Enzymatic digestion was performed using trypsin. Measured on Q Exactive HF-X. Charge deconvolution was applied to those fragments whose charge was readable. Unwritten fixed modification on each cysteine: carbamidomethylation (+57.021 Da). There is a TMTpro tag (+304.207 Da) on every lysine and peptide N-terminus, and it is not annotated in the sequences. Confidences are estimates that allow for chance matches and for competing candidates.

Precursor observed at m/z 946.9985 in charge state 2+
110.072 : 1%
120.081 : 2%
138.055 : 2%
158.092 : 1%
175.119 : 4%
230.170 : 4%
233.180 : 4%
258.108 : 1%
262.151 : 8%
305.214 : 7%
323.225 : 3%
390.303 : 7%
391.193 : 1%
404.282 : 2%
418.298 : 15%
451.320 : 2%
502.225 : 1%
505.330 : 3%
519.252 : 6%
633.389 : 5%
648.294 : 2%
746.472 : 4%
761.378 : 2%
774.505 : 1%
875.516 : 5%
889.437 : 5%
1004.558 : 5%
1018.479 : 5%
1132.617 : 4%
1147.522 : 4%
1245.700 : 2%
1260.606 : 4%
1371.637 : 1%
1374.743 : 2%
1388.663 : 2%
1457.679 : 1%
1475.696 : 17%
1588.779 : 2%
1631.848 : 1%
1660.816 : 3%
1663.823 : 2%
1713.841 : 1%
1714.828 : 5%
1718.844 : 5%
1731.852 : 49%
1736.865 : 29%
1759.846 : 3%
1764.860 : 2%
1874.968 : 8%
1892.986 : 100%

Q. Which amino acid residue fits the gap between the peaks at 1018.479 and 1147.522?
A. Gap 129.043: glutamate (E), residue mass 129.043.

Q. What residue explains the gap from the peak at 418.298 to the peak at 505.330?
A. Gap 87.032: serine (S), residue mass 87.032.

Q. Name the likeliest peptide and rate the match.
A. ISQLEEQLEQESR
Posterior probability: 0.99
Competing matches: none found

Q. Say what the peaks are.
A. 158.092 (y1-NH3); 175.119 (y1); 262.151 (y2); 305.214 (cleaved tag); 390.303 (a1); 391.193 (y3); 418.298 (b1); 502.225 (y4-NH3); 505.330 (b2); 519.252 (y4); 633.389 (b3); 648.294 (y5); 746.472 (b4); 761.378 (y6); 875.516 (b5); 889.437 (y7); 1004.558 (b6); 1018.479 (y8); 1132.617 (b7); 1147.522 (y9); 1245.700 (b8); 1260.606 (y10); 1371.637 (y11-NH3); 1374.743 (b9); 1388.663 (y11); 1457.679 (y12-H2O); 1475.696 (y12); 1631.848 (b11); 1892.986 (parent)

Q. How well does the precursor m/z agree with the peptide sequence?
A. Since the calculated m/z is 946.9979, the error works out to +0.7 ppm.

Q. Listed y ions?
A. y1, y2, y3, y4, y5, y6, y7, y8, y9, y10, y11 and y12.

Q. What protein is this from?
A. Myosin-11 isoform X1 (MYH11, A0A9F5IT46), residues 1830 to 1842.